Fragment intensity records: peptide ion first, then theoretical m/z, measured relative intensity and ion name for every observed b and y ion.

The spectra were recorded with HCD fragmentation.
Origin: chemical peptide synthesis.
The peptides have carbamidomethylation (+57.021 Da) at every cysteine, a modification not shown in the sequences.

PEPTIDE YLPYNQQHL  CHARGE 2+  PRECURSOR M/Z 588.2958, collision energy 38
(132.102, 6) y1 / (269.161, 100) y2 / (277.155, 13) b2 / (397.219, 14) y3 / (450.222, 21) y7(2+) / (525.278, 9) y4 / (639.321, 59) y5 / (802.384, 62) y6 / (899.437, 49) y7

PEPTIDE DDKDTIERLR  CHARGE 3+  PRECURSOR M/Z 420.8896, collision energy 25
(175.119, 4) y1 / (222.656, 7) y3(2+) / (231.061, 11) b2 / (394.243, 52) y6(2+) / (451.756, 100) y7(2+) / (474.183, 7) b4 / (515.804, 78) y8(2+) / (573.317, 19) y9(2+) / (575.231, 4) b5

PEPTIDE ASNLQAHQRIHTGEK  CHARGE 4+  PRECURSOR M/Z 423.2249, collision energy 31
(147.113, 24) y1 / (159.076, 28) b2 / (273.119, 3) b3 / (276.155, 4) y2 / (333.177, 13) y3 / (369.200, 7) y9(3+) / (392.879, 6) y10(3+) / (420.738, 6) y7(2+) / (434.225, 20) y4 / (435.565, 4) y11(3+) /
(473.260, 22) y12(3+) / (484.767, 19) y8(2+) / (511.274, 15) y13(3+) / (514.262, 1) b5 / (515.262, 7) b14(3+) / (540.285, 21) y14(3+) / (553.297, 47) y9(2+) / (571.283, 21) y5 / (585.299, 5) b6 / (588.815, 100) y10(2+) /
(652.845, 73) y11(2+) / (679.358, 3) b12(2+) / (684.367, 4) y6 / (709.387, 47) y12(2+) / (722.358, 1) b7 / (766.408, 7) y13(2+) / (772.390, 14) b14(2+) / (840.469, 4) y7 / (968.527, 5) y8 / (1105.586, 3) y9 /
(1176.623, 2) y10

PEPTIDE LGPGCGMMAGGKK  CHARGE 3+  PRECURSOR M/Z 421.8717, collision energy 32
(147.113, 23) y1 / (171.113, 20) b2 / (195.129, 6) y4(2+) / (230.648, 10) y5(2+) / (275.208, 11) y2 / (296.168, 8) y6(2+) / (332.229, 10) y3 / (389.251, 80) y4 / (460.288, 100) y5 / (470.214, 8) y9(2+) /
(485.218, 2) b5 / (498.725, 14) y10(2+) / (542.239, 19) b6 / (547.251, 47) y11(2+) / (575.762, 37) y12(2+) / (591.328, 61) y6 / (673.280, 16) b7 / (722.369, 10) y7 / (779.390, 45) y8 / (804.320, 2) b8 /
(939.421, 17) y9 / (996.442, 42) y10

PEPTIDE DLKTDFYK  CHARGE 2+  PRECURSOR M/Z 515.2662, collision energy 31
(147.113, 34) y1 / (229.118, 12) b2 / (310.176, 21) y2 / (401.211, 59) y6(2+) / (457.245, 31) y3 / (457.753, 78) y7(2+) / (458.261, 45) b4 / (572.271, 16) y4 / (573.288, 22) b5 / (673.319, 100) y5 /
(720.356, 18) b6 / (801.414, 79) y6 / (883.420, 7) b7

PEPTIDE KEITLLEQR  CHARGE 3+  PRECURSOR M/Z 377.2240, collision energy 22
(175.119, 6) y1 / (216.614, 2) y3(2+) / (258.145, 5) b2 / (273.156, 22) y4(2+) / (303.178, 36) y2 / (371.229, 11) b3 / (432.220, 100) y3 / (472.277, 36) b4 / (545.304, 61) y4 / (585.361, 84) b5 /
(658.388, 4) y5 / (698.445, 8) b6

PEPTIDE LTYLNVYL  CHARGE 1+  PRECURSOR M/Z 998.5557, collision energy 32
(215.139, 30) b2 / (295.165, 45) y2 / (378.202, 100) b3 / (491.286, 30) b4 / (605.329, 43) b5 / (704.398, 77) b6 / (867.461, 8) b7

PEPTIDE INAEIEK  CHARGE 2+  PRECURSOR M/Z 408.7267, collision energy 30
(147.113, 12) y1 / (228.134, 16) b2 / (276.155, 16) y2 / (299.171, 2) b3 / (389.239, 23) y3 / (428.214, 8) b4 / (518.282, 12) y4 / (589.319, 54) y5 / (703.362, 100) y6

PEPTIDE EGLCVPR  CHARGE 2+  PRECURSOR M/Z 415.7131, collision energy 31
(175.119, 27) y1 / (187.071, 10) b2 / (266.139, 5) y4(2+) / (272.172, 95) y2 / (322.681, 2) y5(2+) / (371.240, 46) y3 / (531.271, 100) y4 / (644.355, 13) y5 / (701.376, 12) y6

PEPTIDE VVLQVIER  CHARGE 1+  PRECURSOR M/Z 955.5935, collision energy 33
(175.119, 100) y1 / (199.144, 30) b2 / (304.162, 10) y2 / (312.228, 27) b3 / (417.246, 12) y3 / (440.287, 90) b4 / (516.314, 12) y4 / (539.355, 69) b5 / (644.373, 6) y5 / (652.439, 9) b6 /
(757.457, 6) y6 / (781.482, 6) b7

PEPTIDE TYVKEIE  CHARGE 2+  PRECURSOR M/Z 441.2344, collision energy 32
(148.060, 76) y1 / (261.145, 11) y2 / (265.118, 45) b2 / (364.187, 9) b3 / (390.187, 10) y3 / (492.282, 5) b4 / (518.282, 59) y4 / (617.350, 100) y5 / (621.324, 29) b5 / (734.408, 6) b6 /
(780.414, 14) y6